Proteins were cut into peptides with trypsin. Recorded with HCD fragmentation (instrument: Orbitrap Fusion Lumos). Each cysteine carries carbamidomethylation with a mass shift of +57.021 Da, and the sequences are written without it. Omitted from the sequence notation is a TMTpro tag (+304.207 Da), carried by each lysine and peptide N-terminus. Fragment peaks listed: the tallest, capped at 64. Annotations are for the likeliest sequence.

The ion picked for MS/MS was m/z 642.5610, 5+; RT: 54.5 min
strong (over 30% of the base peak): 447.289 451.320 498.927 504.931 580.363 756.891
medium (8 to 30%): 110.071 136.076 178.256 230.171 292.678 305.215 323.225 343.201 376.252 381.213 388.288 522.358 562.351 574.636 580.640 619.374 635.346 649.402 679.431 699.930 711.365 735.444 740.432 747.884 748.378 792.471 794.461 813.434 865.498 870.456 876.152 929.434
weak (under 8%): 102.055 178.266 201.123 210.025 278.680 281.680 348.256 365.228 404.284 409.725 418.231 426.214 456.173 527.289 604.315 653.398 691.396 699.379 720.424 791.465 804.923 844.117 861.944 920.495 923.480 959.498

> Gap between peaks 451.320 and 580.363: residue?
Gap of 129.043 observed, consistent with residue mass 129.043 for glutamate (E).

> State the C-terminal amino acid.
It is lysine (K).

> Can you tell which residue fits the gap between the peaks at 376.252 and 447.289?
The peaks are 71.037 apart, matching alanine (A) with residue mass 71.037.

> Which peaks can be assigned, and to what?
  451.320 y1 +K
  580.363 y2 +E
  679.431 y3 +V
  794.461 y4 +D
  865.498 y5 +A
  649.402 y6(2+) +K
  699.930 y7(2+) +T
  735.444 y8(2+) +A
  792.471 y9(2+) +N
  376.252 b1 +A
  447.289 b2 +A
  292.678 b3(2+) +H
  343.201 b4(2+) +T
  635.346 b9(2+)
  699.379 b10(2+) +Q
  756.891 b11(2+) +D
  504.931 b11(3+)
  813.434 b12(2+) +I
  870.456 b13(2+) +N
  580.640 b13(3+)
  604.315 b14(3+) +A
  844.117 b18(3+)
  562.351 y2-18
  281.680 y2-18(2+)
  747.884 b11-18(2+)
  748.378 b11-17(2+)
  804.923 b12-17(2+)
  861.944 b13-17(2+)
  348.256 a1
  619.374 KAD internal
  720.424 TKAD internal
  102.055 E immonium
  110.071 H immonium
  305.215 whole tag

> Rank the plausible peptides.
1. AAHTAERLDQDINATKADVEK (99%)

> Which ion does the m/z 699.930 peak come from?
The peak at m/z 699.930 is the ion y7(2+), which here means the last 7 residues (TKADVEK), charge 2+.